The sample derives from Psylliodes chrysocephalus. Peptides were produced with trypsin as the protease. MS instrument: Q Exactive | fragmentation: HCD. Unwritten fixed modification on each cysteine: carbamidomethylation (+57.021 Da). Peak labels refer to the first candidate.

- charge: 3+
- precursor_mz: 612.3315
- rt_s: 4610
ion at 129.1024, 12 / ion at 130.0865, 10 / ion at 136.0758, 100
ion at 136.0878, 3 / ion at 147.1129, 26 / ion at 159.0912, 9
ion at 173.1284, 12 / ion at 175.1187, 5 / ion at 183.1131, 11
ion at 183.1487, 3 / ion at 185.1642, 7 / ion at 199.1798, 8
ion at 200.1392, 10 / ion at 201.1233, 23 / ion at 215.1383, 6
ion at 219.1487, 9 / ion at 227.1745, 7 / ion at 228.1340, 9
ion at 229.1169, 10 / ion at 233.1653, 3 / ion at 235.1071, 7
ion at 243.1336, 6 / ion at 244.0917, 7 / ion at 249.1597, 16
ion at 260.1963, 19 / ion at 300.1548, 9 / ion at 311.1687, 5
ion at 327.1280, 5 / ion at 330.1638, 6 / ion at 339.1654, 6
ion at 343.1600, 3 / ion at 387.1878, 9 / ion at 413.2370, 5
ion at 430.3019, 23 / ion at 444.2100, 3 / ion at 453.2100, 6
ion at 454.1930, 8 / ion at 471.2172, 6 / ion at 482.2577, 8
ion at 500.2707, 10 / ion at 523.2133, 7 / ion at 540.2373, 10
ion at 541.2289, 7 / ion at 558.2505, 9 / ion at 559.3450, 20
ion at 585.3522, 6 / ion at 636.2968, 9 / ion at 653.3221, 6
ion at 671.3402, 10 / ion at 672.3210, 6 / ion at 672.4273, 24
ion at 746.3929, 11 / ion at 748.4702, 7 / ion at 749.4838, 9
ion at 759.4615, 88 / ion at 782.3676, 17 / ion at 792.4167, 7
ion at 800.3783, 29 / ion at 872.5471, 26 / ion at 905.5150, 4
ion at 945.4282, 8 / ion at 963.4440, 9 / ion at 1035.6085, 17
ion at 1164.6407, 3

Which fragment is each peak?
129.1024 is y1-H2O | 130.0865 is y1-NH3 | 136.0758 is Y immonium | 147.1129 is y1 | 173.1284 is SL-CO internal | 183.1131 is SL-H2O internal | 199.1798 is LI-CO internal | 200.1392 is a2 | 201.1233 is SL internal | 215.1383 is LE-CO internal | 227.1745 is LI internal | 228.1340 is b2 | 243.1336 is LE internal | 244.0917 is GAD internal | 260.1963 is y2 | 300.1548 is LEG internal | 330.1638 is SLE internal | 339.1654 is b4-NH3 | 343.1600 is VGAD internal | 387.1878 is ADSL internal | 413.2370 is LEGL internal | 430.3019 is y4 | 453.2100 is b5-H2O | 454.1930 is b5-NH3 | 471.2172 is b5 | 540.2373 is b6-H2O | 541.2289 is b6-NH3 | 558.2505 is b6 | 559.3450 is y5 | 653.3221 is b7-H2O | 671.3402 is b7 | 672.4273 is y6 | 759.4615 is y7 | 782.3676 is b8-H2O | 800.3783 is b8 | 872.5471 is y8 | 945.4282 is b9-H2O | 963.4440 is b9 | 1035.6085 is y9 | 1164.6407 is y10

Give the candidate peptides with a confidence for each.
QVGADSLEYLSLEGLIK (0.99)

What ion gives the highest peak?
The signal at m/z 136.0758 corresponds to Y immonium, namely the immonium ion of tyrosine.

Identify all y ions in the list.
y1, y2, y4, y5, y6, y7, y8, y9 and y10.